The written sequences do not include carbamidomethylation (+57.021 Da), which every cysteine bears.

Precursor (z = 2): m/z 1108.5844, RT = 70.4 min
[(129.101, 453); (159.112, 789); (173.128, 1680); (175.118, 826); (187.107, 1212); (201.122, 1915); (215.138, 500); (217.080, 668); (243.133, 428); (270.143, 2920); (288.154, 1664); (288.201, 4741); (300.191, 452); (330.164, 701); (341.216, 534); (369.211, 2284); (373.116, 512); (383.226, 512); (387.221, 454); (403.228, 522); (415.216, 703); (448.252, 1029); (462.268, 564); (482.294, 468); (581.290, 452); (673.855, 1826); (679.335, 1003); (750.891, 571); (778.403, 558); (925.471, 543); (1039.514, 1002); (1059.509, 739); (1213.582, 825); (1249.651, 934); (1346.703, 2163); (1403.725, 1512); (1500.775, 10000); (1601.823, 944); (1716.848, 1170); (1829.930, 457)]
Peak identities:
VS-CO internal 159.11
a2 173.13
y1 175.12
VS internal 187.11
b2 201.12
DT internal 217.08
b3-H2O 270.14
b3 288.15
y2 288.20
SVL internal 300.19
LDT internal 330.16
b4-H2O 369.21
b4 387.22
y3 403.23
SVLD internal 415.22
PGPPI internal 462.27
b5-H2O 482.29
y11^2+ 673.86
y5 679.34
y13^2+ 750.89
y6 778.40
y7 925.47
y8 1039.51
y10 1249.65
y11 1346.70
y12 1403.73
y13 1500.78
y14 1601.82
y15 1716.85
y16 1829.93
Best match: TVSVLDTPGPPINFVFEDIR
Posterior probability: 0.99
Formula: C102H158N24O31
Monoisotopic mass: 2215.1525 Da
Error: +0.8 ppm
Explained intensity: 88%
Protein: Titin (TTN, Q8WZ42)
Position in protein: 15722-15741
Stretches of unproven order: T1-V2, P11-I12, F16-E17

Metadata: Biological source: Homo sapiens. Recorded for this sample: clinical group: histologically normal; time: fetal; material: heart; extract: basic reversed-phase peptide fractionation; method: basic reversed-phase fractionation, LTQ Orbitrap Elite; fraction: 21. Tandem mass spectra were obtained by HCD.